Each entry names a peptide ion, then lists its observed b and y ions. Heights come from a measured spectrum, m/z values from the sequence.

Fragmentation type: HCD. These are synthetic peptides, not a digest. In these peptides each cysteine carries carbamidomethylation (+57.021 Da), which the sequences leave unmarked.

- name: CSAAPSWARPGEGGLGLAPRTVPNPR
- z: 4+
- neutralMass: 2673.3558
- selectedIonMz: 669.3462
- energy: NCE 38
175.12 | 19% "y1"
248.07 | 31% "b2"
272.17 | 11% "y2"
319.11 | 72% "b3"
386.21 | 2% "y3"
390.14 | 7% "b4"
468.77 | 7% "y8(2+)"
483.27 | 12% "y4"
563.31 | 2% "y17(3+)"
582.34 | 2% "y5"
615.35 | 3% "y18(3+)"
639.03 | 6% "y19(3+)"
683.38 | 6% "y6"
701.05 | 9% "y20(3+)"
702.91 | 11% "y14(2+)"
730.06 | 15% "y21(3+)"
762.41 | 100% "y22(3+)"
767.43 | 3% "y15(2+)"
786.09 | 29% "y23(3+)"
795.94 | 2% "y16(2+)"
809.77 | 30% "y24(3+)"
838.78 | 10% "y25(3+)"
844.47 | 39% "y17(2+)"

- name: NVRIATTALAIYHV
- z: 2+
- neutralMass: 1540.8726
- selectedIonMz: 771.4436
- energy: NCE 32
118.09 | 2% "y1"
255.15 | 100% "y2"
370.22 | 5% "b3"
414.24 | 18% "b8(2+)"
418.21 | 40% "y3"
470.78 | 28% "b9(2+)"
506.30 | 26% "b10(2+)"
531.29 | 5% "y4"
554.34 | 3% "b5"
562.84 | 7% "b11(2+)"
602.33 | 5% "y5"
712.90 | 17% "b13(2+)"
827.47 | 20% "b8"
940.56 | 13% "b9"
1011.59 | 57% "b10"
1124.68 | 55% "b11"
1287.74 | 79% "b12"

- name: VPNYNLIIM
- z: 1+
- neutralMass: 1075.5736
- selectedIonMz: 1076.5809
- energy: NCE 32
197.13 | 15% "b2"
263.14 | 6% "y2"
311.17 | 32% "b3"
474.23 | 25% "b4"
588.28 | 69% "b5"
701.36 | 100% "b6"
814.45 | 29% "b7"
927.53 | 6% "b8"

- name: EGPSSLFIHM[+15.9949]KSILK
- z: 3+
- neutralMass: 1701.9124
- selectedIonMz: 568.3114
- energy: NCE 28
147.11 | 18% "y1"
187.07 | 6% "b2"
260.20 | 8% "y2"
368.23 | 4% "y6(2+)"
373.28 | 1% "y3"
436.75 | 20% "y7(2+)"
460.31 | 4% "y4"
493.30 | 21% "y8(2+)"
566.83 | 65% "y9(2+)"
588.41 | 3% "y5"
623.37 | 80% "y10(2+)"
666.89 | 100% "y11(2+)"
710.41 | 65% "y12(2+)"
735.44 | 5% "y6"
758.93 | 28% "y13(2+)"
778.91 | 2% "b14(2+)"
787.44 | 11% "y14(2+)"
872.50 | 8% "y7"
985.59 | 2% "y8"
1132.65 | 2% "y9"

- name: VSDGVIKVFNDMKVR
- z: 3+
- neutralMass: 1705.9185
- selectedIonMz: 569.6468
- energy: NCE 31
175.12 | 24% "y1"
187.11 | 27% "b2"
267.17 | 10% "y4(2+)"
274.19 | 5% "y2"
302.13 | 2% "b3"
324.68 | 2% "y5(2+)"
359.16 | 23% "b4"
381.70 | 2% "y6(2+)"
399.74 | 9% "b8(2+)"
402.28 | 8% "y3"
458.22 | 3% "b5"
504.77 | 5% "y8(2+)"
533.32 | 14% "y4"
568.82 | 31% "y9(2+)"
571.31 | 2% "b6"
625.36 | 40% "y10(2+)"
648.35 | 6% "y5"
674.89 | 6% "y11(2+)"
699.40 | 7% "b7"
703.40 | 37% "y12(2+)"
760.92 | 62% "y13(2+)"
762.39 | 13% "y6"
798.47 | 8% "b8"
804.43 | 100% "y14(2+)"
1008.53 | 21% "y8"
1136.62 | 11% "y9"
1174.61 | 1% "b11"
1249.71 | 5% "y10"

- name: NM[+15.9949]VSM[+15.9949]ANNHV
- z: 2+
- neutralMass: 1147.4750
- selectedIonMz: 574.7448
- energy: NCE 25
255.15 | 4% "y2"
262.09 | 100% "b2"
361.15 | 28% "b3"
369.19 | 4% "y3"
394.67 | 2% "y7(2+)"
444.21 | 2% "y8(2+)"
448.19 | 6% "b4"
483.23 | 11% "y4"
516.21 | 8% "b9(2+)"
517.72 | 16% "y9(2+)"
554.27 | 17% "y5"
595.22 | 3% "b5"
666.26 | 2% "b6"
701.30 | 15% "y6"
780.30 | 1% "b7"
788.34 | 76% "y7"
887.40 | 66% "y8"
894.34 | 1% "b8"

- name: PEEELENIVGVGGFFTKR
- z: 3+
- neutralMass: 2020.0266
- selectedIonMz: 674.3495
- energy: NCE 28
175.12 | 11% "y1"
227.10 | 34% "b2"
356.15 | 16% "b3"
378.21 | 5% "y6(2+)"
404.26 | 4% "y3"
406.72 | 20% "y7(2+)"
456.26 | 11% "y8(2+)"
484.77 | 29% "y9(2+)"
485.19 | 10% "b4"
534.30 | 24% "y10(2+)"
551.33 | 7% "y4"
590.85 | 5% "y11(2+)"
598.27 | 14% "b5"
647.87 | 6% "y12(2+)"
698.40 | 5% "y5"
712.39 | 10% "y13(2+)"
727.31 | 18% "b6"
755.42 | 88% "y6"
768.93 | 14% "y14(2+)"
812.44 | 69% "y7"
833.45 | 18% "y15(2+)"
841.36 | 57% "b7"
897.97 | 68% "y16(2+)"
911.51 | 17% "y8"
954.44 | 42% "b8"
962.49 | 29% "y17(2+)"
968.53 | 100% "y9"
1067.60 | 26% "y10"
1110.53 | 11% "b10"

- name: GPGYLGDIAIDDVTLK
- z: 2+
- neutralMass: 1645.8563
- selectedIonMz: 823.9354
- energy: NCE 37
147.11 | 28% "y1"
155.08 | 72% "b2"
212.10 | 100% "b3"
260.20 | 24% "y2"
361.24 | 48% "y3"
375.17 | 26% "b4"
460.31 | 24% "y4"
488.25 | 13% "b5"
545.27 | 4% "b6"
575.34 | 23% "y5"
660.30 | 4% "b7"
690.37 | 22% "y6"
773.38 | 2% "b8"
803.45 | 12% "y7"
844.42 | 3% "b9"
874.49 | 19% "y8"
957.50 | 1% "b10"
987.57 | 10% "y9"
1072.53 | 1% "b11"
1102.60 | 5% "y10"
1159.62 | 27% "y11"
1187.56 | 2% "b12"
1272.70 | 13% "y12"
1435.77 | 1% "y13"
1492.79 | 3% "y14"

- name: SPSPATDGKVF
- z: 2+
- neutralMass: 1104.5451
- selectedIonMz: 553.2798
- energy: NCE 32
166.09 | 28% "y1"
185.09 | 100% "b2"
265.15 | 16% "y2"
272.12 | 40% "b3"
369.18 | 5% "b4"
393.25 | 4% "y3"
417.72 | 55% "y8(2+)"
421.21 | 3% "b9(2+)"
440.21 | 6% "b5"
450.27 | 18% "y4"
461.24 | 12% "y9(2+)"
470.74 | 6% "b10(2+)"
509.76 | 12% "y10(2+)"
541.26 | 3% "b6"
565.30 | 9% "y5"
656.29 | 8% "b7"
666.35 | 28% "y6"
713.31 | 7% "b8"
737.38 | 19% "y7"
834.44 | 70% "y8"
841.41 | 17% "b9"
921.47 | 39% "y9"
940.47 | 6% "b10"

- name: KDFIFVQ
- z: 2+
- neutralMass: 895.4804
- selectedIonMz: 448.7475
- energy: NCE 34
147.08 | 100% "y1"
244.13 | 17% "b2"
246.14 | 14% "y2"
391.20 | 20% "b3"
393.21 | 1% "y3"
504.28 | 15% "b4"
651.35 | 20% "b5"
750.42 | 6% "b6"

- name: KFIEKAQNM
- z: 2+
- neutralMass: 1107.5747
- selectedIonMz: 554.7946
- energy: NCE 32
150.06 | 19% "y1"
264.10 | 35% "y2"
276.17 | 25% "b2"
389.25 | 19% "b3"
392.16 | 7% "y3"
423.25 | 7% "b7(2+)"
480.27 | 11% "b8(2+)"
518.30 | 36% "b4"
591.29 | 36% "y5"
646.39 | 13% "b5"
720.33 | 46% "y6"
833.42 | 100% "y7"
845.49 | 20% "b7"
959.53 | 4% "b8"
980.49 | 66% "y8"

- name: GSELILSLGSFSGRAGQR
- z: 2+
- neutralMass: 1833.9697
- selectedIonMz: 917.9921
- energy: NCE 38
145.06 | 16% "b2"
175.12 | 83% "y1"
274.10 | 97% "b3"
387.19 | 100% "b4"
431.24 | 13% "y4"
500.27 | 26% "b5"
668.36 | 21% "y13(2+)"
724.90 | 12% "y14(2+)"
781.44 | 33% "y15(2+)"
1222.63 | 15% "y12"
1335.71 | 24% "y13"
1404.75 | 15% "b14"
1660.87 | 14% "b17"

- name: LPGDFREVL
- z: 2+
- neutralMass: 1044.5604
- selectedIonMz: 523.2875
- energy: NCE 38
132.10 | 8% "y1"
211.14 | 4% "b2"
231.17 | 2% "y2"
268.17 | 1% "b3"
360.21 | 1% "y3"
383.19 | 1% "b4"
408.21 | 1% "b7(2+)"
457.74 | 2% "b8(2+)"
466.75 | 47% "y8(2+)"
516.31 | 5% "y4"
530.26 | 1% "b5"
663.38 | 90% "y5"
778.41 | 21% "y6"
815.40 | 1% "b7"
835.43 | 100% "y7"
914.47 | 1% "b8"
932.48 | 34% "y8"

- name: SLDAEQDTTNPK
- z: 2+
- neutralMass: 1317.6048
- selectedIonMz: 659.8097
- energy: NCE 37
147.11 | 16% "y1"
201.12 | 83% "b2"
244.17 | 100% "y2"
316.15 | 87% "b3"
358.21 | 38% "y3"
387.19 | 10% "b4"
459.26 | 24% "y4"
516.23 | 2% "b5"
560.30 | 40% "y5"
675.33 | 41% "y6"
803.39 | 37% "y7"
932.43 | 31% "y8"
1003.47 | 27% "y9"
1118.50 | 46% "y10"